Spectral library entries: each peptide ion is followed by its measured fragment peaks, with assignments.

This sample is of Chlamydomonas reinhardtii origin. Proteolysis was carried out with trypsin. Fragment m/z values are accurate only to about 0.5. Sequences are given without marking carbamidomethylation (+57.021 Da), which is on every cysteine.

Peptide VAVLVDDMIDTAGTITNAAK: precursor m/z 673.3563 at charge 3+
270.1 6 b3
383.2 9 b4
403.1 7 y4
482.3 8 b5
504.2 20 y5
505.2 7 y5+i
558.3 6
574.5 71
575.3 13
587.0 11 b11^2
597.9 5
605.3 6
611.0 35
613.5 41 b12-H2O^2
614.3 13
617.4 12 y6
618.4 5 y6+i
621.3 10
622.5 17 b12^2
623.6 6
626.8 10
632.1 8
634.6 6
638.0 8
639.1 7
640.1 7
643.8 7
646.9 8
647.7 6
650.9 15 b13^2
651.8 7
654.2 6
655.5 78
656.2 70
656.9 46
660.3 7
661.8 100
662.7 37
664.1 10
664.9 37
692.6 6
701.5 7
702.5 7
718.4 6 y7
749.5 16
757.5 6 y8-H2O
758.4 8 y8-NH3 or b15^2
759.6 7
760.5 21
775.4 31 y8
776.3 17 y8+i
777.4 6
808.5 6 b16^2
809.3 10
810.0 23
843.4 6 b8
866.2 22
867.0 11
875.6 7
901.5 6
915.7 22
916.4 12
924.6 5 y18^2
937.1 7
Match probability: 99%

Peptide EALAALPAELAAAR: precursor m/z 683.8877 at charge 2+
269.0 3
286.3 5 a3
295.2 14
296.1 9
314.1 4 b3
367.1 6
369.2 3
385.3 6 b4
411.1 3
428.3 3 a5
438.2 16 b5-H2O
439.2 4
456.2 9 b5
473.1 3
488.8 9
489.8 19
490.7 14
524.4 3
533.2 20
534.2 8
541.3 5 a6
551.2 12 b6-H2O
552.2 4 b6-H2O+i
569.3 42 b6
570.3 11 b6+i
578.5 3
583.9 8 y12^2
592.8 4
601.2 4
602.1 5
606.2 3
607.3 3
630.4 3 y6
647.2 3
648.2 5
653.9 3
656.3 12
657.3 5
665.4 80
666.2 71
667.1 5
670.9 5
671.7 19
672.6 6
674.4 76 prec-H2O^2
675.2 31
748.0 3
749.0 3
750.2 6
751.0 3
798.4 100 y8
799.4 31 y8+i
815.5 4
830.5 5
911.5 26 y9
912.5 9 y9+i
964.9 3
979.6 3 b10
982.6 15 y10
983.6 7 y10+i
1053.6 10 y11
1054.6 4 y11+i
1244.5 3
1246.5 3
Match probability: 99%